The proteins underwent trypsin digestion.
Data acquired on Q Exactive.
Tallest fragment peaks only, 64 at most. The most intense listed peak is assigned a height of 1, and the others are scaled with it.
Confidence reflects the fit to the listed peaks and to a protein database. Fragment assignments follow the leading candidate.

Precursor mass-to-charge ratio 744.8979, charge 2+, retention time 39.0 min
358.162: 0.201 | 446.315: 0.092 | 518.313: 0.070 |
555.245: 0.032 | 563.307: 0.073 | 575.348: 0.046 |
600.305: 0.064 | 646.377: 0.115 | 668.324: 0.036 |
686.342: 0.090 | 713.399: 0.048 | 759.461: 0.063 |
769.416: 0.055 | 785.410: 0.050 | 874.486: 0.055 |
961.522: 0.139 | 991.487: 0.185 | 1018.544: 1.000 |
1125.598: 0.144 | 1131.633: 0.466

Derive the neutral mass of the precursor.
Mass (neutral) 1487.781 Da, computed as (m/z − 1.00728) × 2.

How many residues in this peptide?
It has 14 residues.

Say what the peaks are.
y5 575.35; y6 646.38; y7 759.46; y8 874.49; y9 961.52; y10 1018.54; y11 1131.63; b3 358.16

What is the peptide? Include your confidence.
EEVLGSDIAEIVSK (99%)

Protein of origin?
Chaperone protein ClpB3, chloroplastic (CLPB3, Q9LF37), residues 609 to 622; the same sequence is also encoded elsewhere (other genes: 1).

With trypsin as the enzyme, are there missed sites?
Missed sites: 0.

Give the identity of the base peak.
m/z 1018.544 is assigned as y10, that is, the last 10 residues (GSDIAEIVSK), charge 1+.

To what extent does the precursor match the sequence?
The calculated value is m/z 744.8932, and the resulting error is +6.3 ppm.